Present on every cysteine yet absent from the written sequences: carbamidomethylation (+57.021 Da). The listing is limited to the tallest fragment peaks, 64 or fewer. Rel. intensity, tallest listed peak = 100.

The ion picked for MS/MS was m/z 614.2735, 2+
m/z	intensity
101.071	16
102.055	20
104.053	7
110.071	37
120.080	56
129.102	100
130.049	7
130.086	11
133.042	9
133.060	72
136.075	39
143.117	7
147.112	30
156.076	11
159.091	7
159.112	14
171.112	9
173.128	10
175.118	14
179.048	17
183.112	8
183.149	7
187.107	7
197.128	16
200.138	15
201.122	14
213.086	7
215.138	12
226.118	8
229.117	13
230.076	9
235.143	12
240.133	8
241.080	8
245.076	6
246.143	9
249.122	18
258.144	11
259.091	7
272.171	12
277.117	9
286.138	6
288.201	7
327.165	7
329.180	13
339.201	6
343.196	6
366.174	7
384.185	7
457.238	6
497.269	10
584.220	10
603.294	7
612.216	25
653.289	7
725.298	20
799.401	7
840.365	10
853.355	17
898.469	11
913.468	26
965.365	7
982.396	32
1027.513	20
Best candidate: DNNMHIQELN
Certainty: very high
Modifications: none
Elemental formula: C49H78N16O19S
Share of listed intensity explained: 30%
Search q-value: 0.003
Protein: Major antigen-like (LOC116302485, A0A6P8ILG1)
Position in protein: 1741-1750
Observed mass: 1226.532 Da
Peak identities: 101.071 -> imm(Q), 102.055 -> imm(E), 104.053 -> imm(M), 110.071 -> imm(H), 133.060 -> y1, 229.117 -> y2-NH3, 230.076 -> b2, 246.143 -> y2, 584.220 -> a5, 612.216 -> b5, 725.298 -> b6, 853.355 -> b7, 965.365 -> b8-NH3, 982.396 -> b8

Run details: Sample species: Actinia fragacea. The sample: extract: SDT buffer protein extract, trypsin digest. Proteins were digested with trypsin. Which instrument and fragmentation? Q Exactive HF and HCD.